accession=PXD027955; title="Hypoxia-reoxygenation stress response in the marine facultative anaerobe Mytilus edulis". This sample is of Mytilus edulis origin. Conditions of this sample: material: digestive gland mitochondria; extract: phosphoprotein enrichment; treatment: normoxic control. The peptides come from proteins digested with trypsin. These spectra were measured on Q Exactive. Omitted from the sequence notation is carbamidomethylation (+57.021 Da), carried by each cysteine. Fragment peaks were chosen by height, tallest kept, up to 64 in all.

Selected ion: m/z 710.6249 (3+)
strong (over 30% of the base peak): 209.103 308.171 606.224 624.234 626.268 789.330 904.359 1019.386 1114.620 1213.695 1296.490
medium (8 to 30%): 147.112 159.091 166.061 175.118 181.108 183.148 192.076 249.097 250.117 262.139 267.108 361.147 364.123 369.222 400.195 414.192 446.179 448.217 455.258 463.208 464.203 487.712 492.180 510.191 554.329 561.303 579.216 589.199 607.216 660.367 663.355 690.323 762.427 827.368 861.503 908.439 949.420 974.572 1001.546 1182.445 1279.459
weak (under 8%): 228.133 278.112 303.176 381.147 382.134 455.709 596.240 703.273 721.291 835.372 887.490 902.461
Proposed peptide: EHDQNPINYDDYYCQR (99%)
Mods: only the fixed ones
Molecular formula: C90H124N26O33S
Calculated monoisotopic mass: 2128.8545 Da
Share of listed intensity explained: 49%
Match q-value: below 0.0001
Order not fixed by the main ion series: E1-H2
Peak annotations:
ion	m/z
y(1)	175.12
int IN	228.13
b(2)-H2O	249.10
int NY-CO	250.12
b(2)	267.11
int NY	278.11
y(2)	303.18
b(6)++	361.15
b(3)-H2O	364.12
b(3)	382.13
y(3)-NH3	446.18
y(3)	463.21
b(4)-H2O	492.18
b(4)	510.19
a(5)	596.24
b(5)-H2O	606.22
b(5)	624.23
y(4)	626.27
b(6)-H2O	703.27
b(6)	721.29
y(5)	789.33
y(6)	904.36
y(7)	1019.39
y(8)	1182.45
y(9)-NH3	1279.46
y(9)	1296.49